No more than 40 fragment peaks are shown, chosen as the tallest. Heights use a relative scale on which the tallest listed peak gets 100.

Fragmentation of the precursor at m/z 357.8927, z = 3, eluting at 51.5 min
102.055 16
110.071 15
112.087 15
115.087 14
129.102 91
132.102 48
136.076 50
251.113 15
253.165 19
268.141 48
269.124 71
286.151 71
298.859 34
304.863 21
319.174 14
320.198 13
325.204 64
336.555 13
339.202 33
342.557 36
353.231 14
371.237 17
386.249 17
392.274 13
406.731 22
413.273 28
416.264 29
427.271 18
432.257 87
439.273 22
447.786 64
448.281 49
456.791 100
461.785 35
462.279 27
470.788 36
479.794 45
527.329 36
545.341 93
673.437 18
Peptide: ERLKIRGSL (prob. 99%)
Modifications: none
Error: +0.2 ppm
Matched intensity: 43%
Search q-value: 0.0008
Measured neutral mass: 1070.656 Da
Order not fixed by the main ion series: E1-R2, R6-G7
Identified fragments:
a(1) 102.06
imm(R-NH3) 112.09
y(1) 132.10
b(2)-H2O 268.14
b(2)-NH3 269.12
b(2) 286.15
a(3) 371.24
b(7)^2 427.27
y(4) 432.26
b(8)-H2O^2 461.79
b(8)-NH3^2 462.28
b(8)^2 470.79
b(4) 527.33
y(5) 545.34
y(6) 673.44

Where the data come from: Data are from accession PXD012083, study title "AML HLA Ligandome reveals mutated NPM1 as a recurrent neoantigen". Species sampled: Homo sapiens. Sample details: material: peripheral blood mononuclear cells; clinical group: acute myeloid leukemia; extract: HLA-bound peptides (immunoprecipitation). Sample preparation did not include digestion with a protease. Fragmentation type: HCD.